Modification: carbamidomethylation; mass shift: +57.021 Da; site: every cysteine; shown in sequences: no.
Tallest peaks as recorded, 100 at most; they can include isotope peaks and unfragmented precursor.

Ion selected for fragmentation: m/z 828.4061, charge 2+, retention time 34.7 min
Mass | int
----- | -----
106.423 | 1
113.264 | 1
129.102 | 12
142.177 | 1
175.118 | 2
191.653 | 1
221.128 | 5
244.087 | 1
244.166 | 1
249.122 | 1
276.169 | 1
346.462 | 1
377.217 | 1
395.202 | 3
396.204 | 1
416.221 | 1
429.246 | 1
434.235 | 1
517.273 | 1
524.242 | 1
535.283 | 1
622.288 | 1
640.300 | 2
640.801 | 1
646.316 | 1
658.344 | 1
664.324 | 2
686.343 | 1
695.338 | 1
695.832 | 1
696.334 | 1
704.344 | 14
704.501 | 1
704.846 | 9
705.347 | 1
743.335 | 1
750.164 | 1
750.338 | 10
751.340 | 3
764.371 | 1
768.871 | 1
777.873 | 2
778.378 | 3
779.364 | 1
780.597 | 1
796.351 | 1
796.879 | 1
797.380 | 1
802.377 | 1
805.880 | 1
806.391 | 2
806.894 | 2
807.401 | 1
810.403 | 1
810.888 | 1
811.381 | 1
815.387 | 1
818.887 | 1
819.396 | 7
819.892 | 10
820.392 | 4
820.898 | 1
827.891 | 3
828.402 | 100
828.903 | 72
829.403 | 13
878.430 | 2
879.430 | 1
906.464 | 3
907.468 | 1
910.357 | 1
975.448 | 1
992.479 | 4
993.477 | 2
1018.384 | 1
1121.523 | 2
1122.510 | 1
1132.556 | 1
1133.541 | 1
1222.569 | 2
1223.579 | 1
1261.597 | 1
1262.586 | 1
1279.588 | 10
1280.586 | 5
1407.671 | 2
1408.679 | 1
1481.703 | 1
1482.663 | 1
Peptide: TFKGTENKPEEGYR (0.99)
Modified residues: none | Molecular formula: C72H110N20O25 | Matched intensity: 89% | Bonds covered: 11 of 13 | Neutral mass: 1654.798 Da | Residues the ladder does not order: P9-E10, G12-Y13
Annotation: 175.118 is y1 | 221.128 is a2 | 249.122 is b2 | 276.169 is int FK | 377.217 is b3 | 395.202 is y3 | 396.204 is y3 isotope | 416.221 is b4-18 | 434.235 is b4 | 517.273 is b5-18 | 524.242 is y4 | 535.283 is b5 | 622.288 is b11-18^2 | 640.300 is y11^2 | 640.801 is y11^2 isotope | 646.316 is b6-18 | 664.324 is b6 | 695.338 is y12-18^2 | 704.344 is y12^2 | 704.846 is y12^2 isotope | 705.347 is y12^2 2nd isotope | 750.338 is y6 | 751.340 is y6 isotope | 768.871 is y13-18^2 | 777.873 is y13^2 | 778.378 is b7 | 819.396 is precursor-18^2 | 819.892 is precursor-17^2 | 820.392 is precursor-17^2 isotope | 820.898 is precursor-17^2 2nd isotope | 828.402 is precursor^2 | 828.903 is precursor^2 isotope | 829.403 is precursor^2 2nd isotope | 878.430 is y7 | 879.430 is y7 isotope | 906.464 is b8 | 907.468 is b8 isotope | 975.448 is y8-17 | 992.479 is y8 | 993.477 is y8 isotope | 1121.523 is y9 | 1132.556 is b10 | 1222.569 is y10 | 1223.579 is y10 isotope | 1261.597 is b11 | 1279.588 is y11 | 1280.586 is y11 isotope | 1407.671 is y12 | 1408.679 is y12 isotope | 1481.703 is b13

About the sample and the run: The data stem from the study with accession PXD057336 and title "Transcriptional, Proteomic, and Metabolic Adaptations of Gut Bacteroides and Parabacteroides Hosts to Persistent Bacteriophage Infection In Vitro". The proteins were cleaved with trypsin. Spectra from Orbitrap Exploris 480, fragmentation method HCD.